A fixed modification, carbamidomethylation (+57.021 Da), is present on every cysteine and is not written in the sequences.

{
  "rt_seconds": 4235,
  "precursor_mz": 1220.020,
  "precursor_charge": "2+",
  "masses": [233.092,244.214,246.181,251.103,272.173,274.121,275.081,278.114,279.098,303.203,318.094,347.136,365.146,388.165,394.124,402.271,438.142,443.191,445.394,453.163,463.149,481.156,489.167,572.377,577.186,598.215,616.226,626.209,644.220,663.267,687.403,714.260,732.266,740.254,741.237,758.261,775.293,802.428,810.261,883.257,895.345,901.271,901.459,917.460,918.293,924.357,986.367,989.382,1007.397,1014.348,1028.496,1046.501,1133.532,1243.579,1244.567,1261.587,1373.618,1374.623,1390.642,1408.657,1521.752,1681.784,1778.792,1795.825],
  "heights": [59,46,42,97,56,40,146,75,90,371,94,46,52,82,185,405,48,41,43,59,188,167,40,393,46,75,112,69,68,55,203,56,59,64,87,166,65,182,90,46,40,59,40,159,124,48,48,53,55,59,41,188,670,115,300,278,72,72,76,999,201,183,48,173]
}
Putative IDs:
1. YDDSYNCIFQSEDDDGIVGVK, near certain, 99%
Calculated mass: 2438.0220 Da; Share of listed intensity explained: 86%; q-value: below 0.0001; Protein match: 3-ketoacyl-CoA synthase (EHI_111000, C4M5I2); Residues: 331-351; Protein's organism: Entamoeba histolytica; Measured neutral mass: 2438.025 Da
Explained peaks:
- 246.181: y(2)
- 303.203: y(3)
- 402.271: y(4)
- 572.377: y(6)
- 687.403: y(7)
- 802.428: y(8)
- 917.460: y(9)
- 1046.501: y(10)
- 1133.532: y(11)
- 1261.587: y(12)
- 1408.657: y(13)
- 1521.752: y(14)
- 1681.784: y(15)
- 1795.825: y(16)
- 279.098: b(2)
- 394.124: b(3)
- 481.156: b(4)
- 644.220: b(5)
- 758.261: b(6)
- 918.293: b(7)
- 1028.496: y(10)-H2O
- 1243.579: y(12)-H2O
- 1244.567: y(12)-NH3
- 1390.642: y(13)-H2O
- 1778.792: y(16)-NH3
- 463.149: b(4)-H2O
- 626.209: b(5)-H2O
- 740.254: b(6)-H2O
- 741.237: b(6)-NH3
- 901.271: b(7)-NH3
- 1014.348: b(8)-NH3
- 251.103: a(2)
- 453.163: a(4)
- 616.226: a(5)
- 274.121: internal CI
- 275.081: internal NC
- 278.114: internal YN
- 318.094: internal DDS
- 347.136: internal SYN-H2O
- 365.146: internal SYN
- 388.165: internal NCI
- 438.142: internal YNC

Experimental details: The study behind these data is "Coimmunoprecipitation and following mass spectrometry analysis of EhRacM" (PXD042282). Sample organism: Entamoeba histolytica HM-1:IMSS. Experimental condition: strain: HM-1:IMSS; material: trophozoites; genotype: HA-EhRacM overexpression; treatment: DSP crosslinking; medium: BIS medium; extract: anti-HA co-immunoprecipitation eluate. The protein sample was treated with trypsin for digestion. The peptides were measured on Orbitrap Fusion Lumos.